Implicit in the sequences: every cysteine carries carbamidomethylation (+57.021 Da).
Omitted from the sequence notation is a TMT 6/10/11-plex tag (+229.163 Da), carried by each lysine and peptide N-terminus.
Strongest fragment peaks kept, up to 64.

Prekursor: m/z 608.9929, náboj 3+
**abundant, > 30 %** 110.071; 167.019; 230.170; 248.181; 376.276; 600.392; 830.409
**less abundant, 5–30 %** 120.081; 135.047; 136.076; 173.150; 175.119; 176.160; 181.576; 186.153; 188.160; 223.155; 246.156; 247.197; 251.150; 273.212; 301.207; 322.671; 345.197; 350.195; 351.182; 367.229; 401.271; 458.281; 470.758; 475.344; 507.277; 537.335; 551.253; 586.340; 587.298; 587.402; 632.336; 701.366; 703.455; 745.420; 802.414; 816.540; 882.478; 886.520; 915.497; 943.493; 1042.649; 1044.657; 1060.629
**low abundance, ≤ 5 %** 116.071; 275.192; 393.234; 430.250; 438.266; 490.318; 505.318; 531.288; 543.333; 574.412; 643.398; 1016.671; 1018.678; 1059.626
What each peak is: 175.119 = y(1) +R | 246.156 = y(2) +A | 531.288 = y(5) +VGE | 632.336 = y(6) +T | 745.420 = y(7) +I | 882.478 = y(8) +H | 301.207 = b(1) +A | 586.340 = b(4) +PTS | 701.366 = b(5) +D | 830.409 = b(6) +E | 943.493 = b(7) +I | 273.212 = a(1) | 802.414 = a(6) | 915.497 = a(7) | 110.071 = immonium H | 230.170 = cleaved tag
First choice: APTSDEIHITVGEAR (prob. 99%)
Calculated monoisotopic mass: 1823.9580 Da; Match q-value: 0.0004; Protein's organism: Mus musculus; Residues whose order the peaks leave open: P2-S4, V11-E13

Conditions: The analysed material came from Mus musculus. The study asks how loss of the kinases NDR1 and NDR2 in neurons affects brain proteostasis, endocytosis and autophagy. Hippocampi from five neuron-specific Ndr1/2 double knockout mice and five control littermates at postnatal day 20 were TMT 10-plex labelled and analysed for total proteome and phosphoproteome. Only two runs are deposited: one high-pH fraction of the total proteome acquired with two fragmentation methods. Experimental condition: strain: C57BL/6J background; material: hippocampus; time: postnatal day 20; extract: total proteome (phospho-enrichment flow-through), high-pH reversed-phase fraction; tmt mix: 5 control and 5 Ndr1/2 double knockout hippocampi; fraction: high-pH fraction 4. The proteins were cleaved with trypsin. Measured on Orbitrap Eclipse (HCD).